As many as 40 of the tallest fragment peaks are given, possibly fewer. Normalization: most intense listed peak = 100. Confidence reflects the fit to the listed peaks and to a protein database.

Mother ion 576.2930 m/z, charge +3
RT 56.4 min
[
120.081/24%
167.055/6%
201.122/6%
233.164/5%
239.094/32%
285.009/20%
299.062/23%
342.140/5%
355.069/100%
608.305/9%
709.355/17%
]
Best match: SGQSILFDGLTGEQFK
Certainty: 60%
Observed mass: 1725.857 Da
Explained peaks: 120.081 imm(F) | 342.140 b4-18 | 608.305 y5 | 709.355 y6

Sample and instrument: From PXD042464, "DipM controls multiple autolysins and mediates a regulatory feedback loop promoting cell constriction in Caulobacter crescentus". Derived from Caulobacter vibrioides. Conditions of this sample: strain: NA1000 derivative; material: cells; extract: anti-FLAG co-immunoprecipitation after formaldehyde crosslinking. The digestion used trypsin. Mass spectrometer: Q Exactive Plus. Fragmentation method: HCD.